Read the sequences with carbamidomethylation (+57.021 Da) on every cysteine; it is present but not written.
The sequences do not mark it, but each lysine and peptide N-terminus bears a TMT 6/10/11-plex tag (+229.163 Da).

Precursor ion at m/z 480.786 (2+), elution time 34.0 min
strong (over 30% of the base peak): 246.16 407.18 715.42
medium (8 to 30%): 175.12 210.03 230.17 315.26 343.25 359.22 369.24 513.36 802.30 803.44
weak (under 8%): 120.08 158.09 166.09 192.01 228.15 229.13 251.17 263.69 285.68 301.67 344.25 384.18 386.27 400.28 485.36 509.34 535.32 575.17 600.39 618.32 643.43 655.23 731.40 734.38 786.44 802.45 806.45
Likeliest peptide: IGLSDAR
Probability correct: 0.98
Runners-up: none
Modifications: only the fixed ones
Chemical formula: C38[13C]4H74N11[15N]O13
Theoretical neutral mass: 959.5603 Da
Backbone bonds with an ion: 6 of 6
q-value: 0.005
Order not shown by the fragments: none
Ions assigned: 158.09 [y1-NH3]; 175.12 [y1]; 228.15 [y2-H2O]; 229.13 [y2-NH3]; 230.17 [whole tag]; 246.16 [y2]; 315.26 [a1]; 343.25 [b1]; 400.28 [b2]; 485.36 [a3]; 513.36 [b3]; 600.39 [b4]; 618.32 [y6]; 715.42 [b5]

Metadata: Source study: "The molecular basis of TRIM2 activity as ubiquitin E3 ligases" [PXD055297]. The study's record names Homo sapiens and Mus musculus. Experimental condition: method: TMT isobaric labelling, high pH reversed-phase fractionation, nanoLC-MS/MS DDA; fraction: fraction 10. enzyme=trypsin. The fragments were produced by HCD.